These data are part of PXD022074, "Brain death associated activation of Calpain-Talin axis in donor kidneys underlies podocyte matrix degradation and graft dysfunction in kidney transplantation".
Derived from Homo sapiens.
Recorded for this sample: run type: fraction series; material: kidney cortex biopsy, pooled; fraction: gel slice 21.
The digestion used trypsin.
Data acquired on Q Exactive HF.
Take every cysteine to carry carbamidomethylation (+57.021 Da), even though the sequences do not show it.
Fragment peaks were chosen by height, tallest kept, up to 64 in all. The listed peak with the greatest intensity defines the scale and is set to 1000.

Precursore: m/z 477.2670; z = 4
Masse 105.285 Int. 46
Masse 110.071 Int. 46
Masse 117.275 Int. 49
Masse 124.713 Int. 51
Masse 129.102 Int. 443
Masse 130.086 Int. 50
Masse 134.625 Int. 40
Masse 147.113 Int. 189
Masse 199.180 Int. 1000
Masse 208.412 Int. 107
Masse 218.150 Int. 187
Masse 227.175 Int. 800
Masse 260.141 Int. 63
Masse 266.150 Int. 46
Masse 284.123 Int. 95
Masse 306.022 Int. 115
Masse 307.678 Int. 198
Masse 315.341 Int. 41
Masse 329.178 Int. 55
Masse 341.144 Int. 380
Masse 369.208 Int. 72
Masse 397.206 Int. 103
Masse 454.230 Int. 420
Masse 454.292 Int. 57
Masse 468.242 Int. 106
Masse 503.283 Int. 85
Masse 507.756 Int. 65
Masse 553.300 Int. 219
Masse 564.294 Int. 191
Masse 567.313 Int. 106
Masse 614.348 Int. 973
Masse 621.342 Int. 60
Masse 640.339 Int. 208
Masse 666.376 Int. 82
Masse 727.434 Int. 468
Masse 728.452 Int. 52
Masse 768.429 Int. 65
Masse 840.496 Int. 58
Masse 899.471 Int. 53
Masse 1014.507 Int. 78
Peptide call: IPDQLVILDMKHGVEAK (very strong)
Modified residues: none
Explained intensity: 39%
Cleavages seen: 11 of 16
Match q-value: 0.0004
Protein match: Transmembrane emp24 domain-containing protein 10 (TMED10, P49755)
Residues whose order the peaks leave open: I1-Q4, G13-E15
Ions assigned:
Masse 105.285 Int. 46 = ?
Masse 110.071 Int. 46 = imm H
Masse 117.275 Int. 49 = ?
Masse 124.713 Int. 51 = ?
Masse 129.102 Int. 443 = y(1)-H2O
Masse 130.086 Int. 50 = y(1)-NH3
Masse 134.625 Int. 40 = ?
Masse 147.113 Int. 189 = y(1)
Masse 199.180 Int. 1000 = ?
Masse 208.412 Int. 107 = ?
Masse 218.150 Int. 187 = y(2)
Masse 227.175 Int. 800 = ?
Masse 260.141 Int. 63 = ?
Masse 266.150 Int. 46 = ?
Masse 284.123 Int. 95 = ?
Masse 306.022 Int. 115 = ?
Masse 307.678 Int. 198 = ?
Masse 315.341 Int. 41 = ?
Masse 329.178 Int. 55 = y(3)-H2O
Masse 341.144 Int. 380 = int PDQ
Masse 369.208 Int. 72 = ?
Masse 397.206 Int. 103 = ?
Masse 454.230 Int. 420 = b(4)
Masse 454.292 Int. 57 = ?
Masse 468.242 Int. 106 = ?
Masse 503.283 Int. 85 = y(5)
Masse 507.756 Int. 65 = y(9)++
Masse 553.300 Int. 219 = int PDQLV
Masse 564.294 Int. 191 = y(10)++
Masse 567.313 Int. 106 = b(5)
Masse 614.348 Int. 973 = ?
Masse 621.342 Int. 60 = ?
Masse 640.339 Int. 208 = y(6)
Masse 666.376 Int. 82 = b(6)
Masse 727.434 Int. 468 = ?
Masse 728.452 Int. 52 = ?
Masse 768.429 Int. 65 = y(7)
Masse 840.496 Int. 58 = ?
Masse 899.471 Int. 53 = y(8)
Masse 1014.507 Int. 78 = y(9)